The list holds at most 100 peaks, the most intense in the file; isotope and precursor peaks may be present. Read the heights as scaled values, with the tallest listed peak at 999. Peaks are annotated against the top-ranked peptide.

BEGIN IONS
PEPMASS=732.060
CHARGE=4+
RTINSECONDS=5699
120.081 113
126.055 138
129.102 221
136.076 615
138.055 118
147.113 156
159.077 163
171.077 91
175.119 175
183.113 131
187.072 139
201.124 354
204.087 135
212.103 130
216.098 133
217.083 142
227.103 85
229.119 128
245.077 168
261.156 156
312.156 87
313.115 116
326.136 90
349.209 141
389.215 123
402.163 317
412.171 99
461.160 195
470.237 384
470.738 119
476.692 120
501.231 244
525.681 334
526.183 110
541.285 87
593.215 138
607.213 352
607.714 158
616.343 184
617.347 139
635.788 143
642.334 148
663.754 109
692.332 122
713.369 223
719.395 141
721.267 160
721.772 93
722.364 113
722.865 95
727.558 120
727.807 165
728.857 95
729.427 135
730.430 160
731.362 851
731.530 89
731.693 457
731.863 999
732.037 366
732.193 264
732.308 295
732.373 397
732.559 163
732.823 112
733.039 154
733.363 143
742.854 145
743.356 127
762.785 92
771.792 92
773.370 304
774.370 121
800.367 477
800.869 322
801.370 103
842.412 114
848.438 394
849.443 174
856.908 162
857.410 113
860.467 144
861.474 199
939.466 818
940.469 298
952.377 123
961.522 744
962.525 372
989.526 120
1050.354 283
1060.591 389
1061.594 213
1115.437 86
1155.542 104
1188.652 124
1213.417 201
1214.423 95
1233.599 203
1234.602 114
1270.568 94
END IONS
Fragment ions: 136.08 (immonium Y) | 175.12 (y1) | 201.12 (ID-CO internal) | 217.08 (DT internal) | 227.10 (EP internal) | 229.12 (ID internal) | 245.08 (ED internal) | 412.17 (b7-H3PO4^2) | 461.16 (b7^2) | 470.24 (y8^2) | 470.74 (y8^2 isotope) | 476.69 (b8-H3PO4^2) | 525.68 (b8^2) | 526.18 (b8^2 isotope) | 541.29 (y4) | 607.21 (b9^2) | 607.71 (b9^2 isotope) | 635.79 (y11^2) | 642.33 (y5) | 663.75 (b10^2) | 692.33 (y12^2) | 713.37 (y6) | 721.27 (b11^2) | 721.77 (b11^2 isotope) | 727.56 (prec-H2O^4) | 727.81 (prec-NH3^4) | 742.85 (y13^2) | 743.36 (y13^2 isotope) | 762.79 (b12-H2O^2) | 771.79 (b12^2) | 800.37 (y14^2) | 800.87 (y14^2 isotope) | 801.37 (y14^2 2nd isotope) | 842.41 (y7) | 856.91 (y15^2) | 857.41 (y15^2 isotope) | 939.47 (y8) | 940.47 (y8 isotope) | 952.38 (b8-H3PO4) | 1050.35 (b8) | 1115.44 (b9-H3PO4) | 1155.54 (y10) | 1213.42 (b9) | 1214.42 (b9 isotope) | 1270.57 (y11)
Proposed sequence: TRHDS[+79.9663]EDEYIDTLDSEPEATTQHR 70%; or T[+79.9663]RHDSEDEYIDTLDSEPEATTQHR 20%
Source protein: ACB domain-containing protein (A0A8R1WLM1); Location: 149-172; Protein's organism: Bombyx mori

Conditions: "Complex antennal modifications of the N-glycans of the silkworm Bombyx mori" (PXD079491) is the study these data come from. The sample was prepared from Bombyx mori. Recorded for this sample: extract: HILIC glycopeptide enrichment, trypsin in-solution digest. Digestion of the proteins employed trypsin. The peptide ions were fragmented by HCD; the mass spectrometer was Q Exactive HF.